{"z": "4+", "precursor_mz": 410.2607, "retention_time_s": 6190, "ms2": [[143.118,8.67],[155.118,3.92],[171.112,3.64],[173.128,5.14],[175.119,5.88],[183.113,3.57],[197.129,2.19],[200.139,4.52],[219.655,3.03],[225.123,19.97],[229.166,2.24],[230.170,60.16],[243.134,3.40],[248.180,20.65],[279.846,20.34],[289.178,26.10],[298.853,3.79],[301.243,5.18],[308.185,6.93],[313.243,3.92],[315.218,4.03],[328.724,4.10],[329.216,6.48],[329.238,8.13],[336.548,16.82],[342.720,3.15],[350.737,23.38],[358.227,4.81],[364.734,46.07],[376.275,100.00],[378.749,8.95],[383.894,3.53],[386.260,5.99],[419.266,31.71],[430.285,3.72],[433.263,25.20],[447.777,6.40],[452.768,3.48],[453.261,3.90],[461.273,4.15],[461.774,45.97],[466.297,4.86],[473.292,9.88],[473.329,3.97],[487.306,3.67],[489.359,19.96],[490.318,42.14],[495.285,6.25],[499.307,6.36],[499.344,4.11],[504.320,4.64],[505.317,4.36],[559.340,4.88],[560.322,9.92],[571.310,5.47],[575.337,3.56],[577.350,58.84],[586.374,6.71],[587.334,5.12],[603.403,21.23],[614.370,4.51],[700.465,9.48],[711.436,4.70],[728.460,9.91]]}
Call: [TMT6plex]-RGLTAHGINIK[TMT6plex] (99%)
Modifications: a TMT 6/10/11-plex tag on the N-terminus and a TMT 6/10/11-plex tag on K11; Chemical formula: C67[13C]8H130N20[15N]2O18; Calculated mass: 1637.0143 Da; Precursor error: -0.3 ppm; Matched intensity: 50%; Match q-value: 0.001; Protein match: Probable cysteine--tRNA ligase, mitochondrial (CARS2, Q9HA77); Taxon: Homo sapiens; Measured neutral mass: 1637.014 Da
Explained peaks: 143.118 internal GL-CO, 171.112 internal GL, 230.170 intact tag, 289.178 b6+++, 308.185 b7+++, 329.216 b4++, 364.734 b5++, 376.275 y1, 383.894 b9+++, 433.263 b6++, 452.768 b7-H2O++, 453.261 b7-NH3++, 461.774 b7++, 489.359 y2, 575.337 b9++, 586.374 y3-NH3, 603.403 y3, 700.465 a5, 711.436 b5-NH3, 728.460 b5

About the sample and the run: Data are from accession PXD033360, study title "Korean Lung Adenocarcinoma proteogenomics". The sample was prepared from Homo sapiens. Experimental condition: material: lung tissue; clinical group: never-smoker lung adenocarcinoma without EGFR or ALK alteration; extract: tryptic peptides, high-pH reversed-phase fraction, global proteome; fraction: 18. Enzymatic digestion was performed using trypsin. Run on Q Exactive, fragmented with HCD.